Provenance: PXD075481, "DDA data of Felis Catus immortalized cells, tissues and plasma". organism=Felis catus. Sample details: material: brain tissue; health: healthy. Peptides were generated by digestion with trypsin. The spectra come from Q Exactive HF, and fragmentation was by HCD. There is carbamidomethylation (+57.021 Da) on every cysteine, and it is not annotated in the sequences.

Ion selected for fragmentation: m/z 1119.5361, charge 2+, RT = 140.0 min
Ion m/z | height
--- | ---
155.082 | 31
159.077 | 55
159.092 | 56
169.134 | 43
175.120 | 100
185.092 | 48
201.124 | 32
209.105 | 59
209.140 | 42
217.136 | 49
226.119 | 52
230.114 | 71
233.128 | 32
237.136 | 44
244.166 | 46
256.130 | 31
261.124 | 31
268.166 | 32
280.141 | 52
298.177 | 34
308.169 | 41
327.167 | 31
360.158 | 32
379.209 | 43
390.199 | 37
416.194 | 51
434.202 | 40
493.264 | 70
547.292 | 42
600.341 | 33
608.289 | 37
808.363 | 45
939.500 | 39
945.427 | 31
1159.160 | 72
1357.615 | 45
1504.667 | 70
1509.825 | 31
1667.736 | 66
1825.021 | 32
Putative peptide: LATTALYFTYSALEEEMER
Estimated confidence: 0.60
Measured neutral mass: 2237.058 Da
Assigned peaks: 175.120 y(1)+ | 1357.615 y(11)+ | 1504.667 y(12)+ | 1667.736 y(13)+ | 268.166 b(3)-H2O+